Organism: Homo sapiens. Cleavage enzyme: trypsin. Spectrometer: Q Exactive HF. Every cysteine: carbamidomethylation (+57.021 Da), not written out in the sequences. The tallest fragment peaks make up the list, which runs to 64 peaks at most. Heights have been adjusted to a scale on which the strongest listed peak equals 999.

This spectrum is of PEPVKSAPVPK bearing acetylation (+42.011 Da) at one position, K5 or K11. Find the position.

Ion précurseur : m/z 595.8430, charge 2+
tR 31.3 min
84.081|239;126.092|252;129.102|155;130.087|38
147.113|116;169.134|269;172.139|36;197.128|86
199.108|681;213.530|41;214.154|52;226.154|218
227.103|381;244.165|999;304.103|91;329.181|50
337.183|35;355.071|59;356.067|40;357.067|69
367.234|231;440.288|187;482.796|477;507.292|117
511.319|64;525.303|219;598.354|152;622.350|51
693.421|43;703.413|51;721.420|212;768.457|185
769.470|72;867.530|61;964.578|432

y(2) at 244.165, y(4) at 440.288 and y(6) at 598.354: consistent with K5, not with K11. So it is K5: PEPVK[Acetyl]SAPVPK.

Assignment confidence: confident
Labelled peaks: y(2) at 244.165, a(2) at 199.108, y(9) 2+ at 482.796, y(9) at 964.578, b(2) at 227.103, int(PV-CO) at 169.134, immonium K(ac)-NH3 at 126.092, immonium K-NH3 at 84.081, int(PVK[Acetyl]) at 367.234, int(PVK[Acetyl]SA) at 525.303, y(2)-H2O at 226.154, y(4) at 440.288, y(7) at 768.457, y(1)-H2O at 129.102, y(6) at 598.354, y(1) at 147.113, int(PV) at 197.128, y(5) at 511.319, y(8) at 867.530, int(K[Acetyl]SA) at 329.181, y(1)-NH3 at 130.087